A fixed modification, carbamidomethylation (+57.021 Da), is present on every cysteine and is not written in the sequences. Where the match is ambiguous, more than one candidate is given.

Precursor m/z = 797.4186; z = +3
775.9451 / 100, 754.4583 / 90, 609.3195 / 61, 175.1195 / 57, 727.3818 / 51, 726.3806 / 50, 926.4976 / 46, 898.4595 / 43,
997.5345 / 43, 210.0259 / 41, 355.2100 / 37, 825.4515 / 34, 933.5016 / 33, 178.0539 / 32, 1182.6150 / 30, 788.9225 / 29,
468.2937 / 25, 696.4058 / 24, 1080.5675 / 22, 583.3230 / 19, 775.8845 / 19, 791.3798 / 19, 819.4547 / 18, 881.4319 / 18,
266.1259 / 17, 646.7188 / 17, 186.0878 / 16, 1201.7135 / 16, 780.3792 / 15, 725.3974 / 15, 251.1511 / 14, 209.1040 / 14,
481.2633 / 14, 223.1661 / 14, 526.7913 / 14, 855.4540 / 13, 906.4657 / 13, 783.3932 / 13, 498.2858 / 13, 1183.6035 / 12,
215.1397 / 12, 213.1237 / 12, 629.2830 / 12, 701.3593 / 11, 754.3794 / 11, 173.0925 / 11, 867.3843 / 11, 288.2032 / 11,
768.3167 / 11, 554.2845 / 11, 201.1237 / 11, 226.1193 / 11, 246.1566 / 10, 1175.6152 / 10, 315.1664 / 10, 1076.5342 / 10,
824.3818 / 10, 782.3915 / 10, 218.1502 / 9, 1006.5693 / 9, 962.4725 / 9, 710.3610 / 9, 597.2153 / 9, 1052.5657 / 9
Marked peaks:
* 218.1502 = y2
* 355.2100 = y3
* 468.2937 = y4
* 583.3230 = y5
* 696.4058 = y6
* 825.4515 = y7
* 926.4976 = y8
* 997.5345 = y9
* 1182.6150 = y11
* 481.2633 = b4
* 609.3195 = b5
* 819.4547 = b7
* 933.5016 = b9
* 1080.5675 = b10
* 783.3932 = b15²⁺
* 201.1237 = y2-NH3
Peptide: VMIHQPLGGFQGQATEIDIHAK (very strong, 99%)
Mods: none
Precursor mass error: +5.3 ppm
Species: Candidatus Nitrospira
Order not fixed by the main ion series: V1-H4, P6-L7, G12-Q13, A21-K22

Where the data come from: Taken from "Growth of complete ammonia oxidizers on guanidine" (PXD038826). Organism of origin: Candidatus Nitrospira inopinata. Proteins were digested with trypsin. Recorded with HCD fragmentation (instrument: Q Exactive HF).